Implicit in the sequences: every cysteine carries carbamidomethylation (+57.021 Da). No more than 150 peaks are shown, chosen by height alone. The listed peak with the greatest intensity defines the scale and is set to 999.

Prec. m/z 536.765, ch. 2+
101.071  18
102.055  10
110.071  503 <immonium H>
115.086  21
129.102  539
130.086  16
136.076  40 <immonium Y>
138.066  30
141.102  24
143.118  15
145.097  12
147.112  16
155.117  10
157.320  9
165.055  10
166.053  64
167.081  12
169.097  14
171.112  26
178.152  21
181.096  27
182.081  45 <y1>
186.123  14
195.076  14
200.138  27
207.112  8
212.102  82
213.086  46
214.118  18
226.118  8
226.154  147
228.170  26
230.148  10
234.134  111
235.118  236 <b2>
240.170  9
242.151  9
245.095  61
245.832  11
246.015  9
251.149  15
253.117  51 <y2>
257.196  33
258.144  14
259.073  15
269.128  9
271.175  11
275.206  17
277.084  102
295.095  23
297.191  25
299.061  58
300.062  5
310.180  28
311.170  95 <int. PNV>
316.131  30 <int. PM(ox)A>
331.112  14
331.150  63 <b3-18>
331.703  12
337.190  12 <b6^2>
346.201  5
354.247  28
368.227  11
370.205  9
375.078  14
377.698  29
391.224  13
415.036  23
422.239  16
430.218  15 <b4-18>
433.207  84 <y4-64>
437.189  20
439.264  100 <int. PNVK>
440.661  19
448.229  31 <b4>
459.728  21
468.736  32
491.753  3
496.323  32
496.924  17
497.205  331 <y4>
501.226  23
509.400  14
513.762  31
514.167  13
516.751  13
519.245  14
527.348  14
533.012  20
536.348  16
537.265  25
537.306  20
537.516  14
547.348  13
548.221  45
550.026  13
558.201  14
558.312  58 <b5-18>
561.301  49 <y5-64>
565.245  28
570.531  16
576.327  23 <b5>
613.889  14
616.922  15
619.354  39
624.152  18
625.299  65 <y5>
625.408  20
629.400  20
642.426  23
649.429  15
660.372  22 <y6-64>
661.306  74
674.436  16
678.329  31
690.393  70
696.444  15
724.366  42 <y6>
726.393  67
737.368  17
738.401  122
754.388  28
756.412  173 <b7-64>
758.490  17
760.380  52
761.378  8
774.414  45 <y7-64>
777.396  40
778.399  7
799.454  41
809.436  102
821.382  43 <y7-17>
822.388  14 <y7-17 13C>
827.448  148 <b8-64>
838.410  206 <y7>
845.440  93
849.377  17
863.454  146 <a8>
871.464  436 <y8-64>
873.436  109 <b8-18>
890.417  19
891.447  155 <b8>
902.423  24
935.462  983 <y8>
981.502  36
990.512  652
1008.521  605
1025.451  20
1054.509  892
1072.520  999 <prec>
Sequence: HPNVKPM(ox)AY - 0.99
Bonds covered: 8 of 8
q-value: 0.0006
Measured neutral mass: 1071.515 Da

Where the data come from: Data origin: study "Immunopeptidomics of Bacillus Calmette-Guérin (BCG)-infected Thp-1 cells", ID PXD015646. Sample details: organism: Homo sapiens infected with Mycobacterium bovis BCG; strain: THP-1; material: macrophage-like cells (PMA-differentiated); treatment: infection with BCG-GFP; extract: HLA class I-bound peptides (W6/32 immunoprecipitation); fraction: pooled even HPLC fractions. Take into account that no protease digestion was applied to these peptides. Which instrument? Orbitrap Fusion Lumos.